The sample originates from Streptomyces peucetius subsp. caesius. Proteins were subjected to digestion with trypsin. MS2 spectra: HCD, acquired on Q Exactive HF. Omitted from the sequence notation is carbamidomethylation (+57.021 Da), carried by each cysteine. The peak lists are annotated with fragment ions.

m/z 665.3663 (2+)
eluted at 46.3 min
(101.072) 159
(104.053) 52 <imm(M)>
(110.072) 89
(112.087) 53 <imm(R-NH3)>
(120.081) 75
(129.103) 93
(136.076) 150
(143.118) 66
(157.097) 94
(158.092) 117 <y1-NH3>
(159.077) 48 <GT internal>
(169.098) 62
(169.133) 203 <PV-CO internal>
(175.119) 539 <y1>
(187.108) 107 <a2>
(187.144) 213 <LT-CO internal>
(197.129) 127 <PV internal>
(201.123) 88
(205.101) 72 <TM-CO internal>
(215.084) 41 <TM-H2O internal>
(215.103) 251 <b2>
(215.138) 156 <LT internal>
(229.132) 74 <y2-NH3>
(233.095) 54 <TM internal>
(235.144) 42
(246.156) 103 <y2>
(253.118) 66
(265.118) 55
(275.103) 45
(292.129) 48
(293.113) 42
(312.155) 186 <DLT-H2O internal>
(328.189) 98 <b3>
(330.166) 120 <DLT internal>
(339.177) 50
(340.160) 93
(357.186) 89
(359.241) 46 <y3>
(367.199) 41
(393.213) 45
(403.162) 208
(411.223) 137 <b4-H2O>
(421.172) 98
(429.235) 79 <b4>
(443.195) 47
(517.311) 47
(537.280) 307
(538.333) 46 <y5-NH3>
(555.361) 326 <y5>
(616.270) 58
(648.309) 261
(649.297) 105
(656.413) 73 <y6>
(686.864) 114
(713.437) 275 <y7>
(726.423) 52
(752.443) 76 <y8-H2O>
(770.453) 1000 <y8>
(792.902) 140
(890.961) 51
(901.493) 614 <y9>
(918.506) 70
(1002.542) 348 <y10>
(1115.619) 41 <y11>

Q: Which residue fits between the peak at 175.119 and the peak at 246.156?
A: The two peaks differ by 71.037; this matches alanine (A), residue mass 71.037.

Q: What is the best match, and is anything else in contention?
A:
1. VDLTMGGTPVLAR [99%]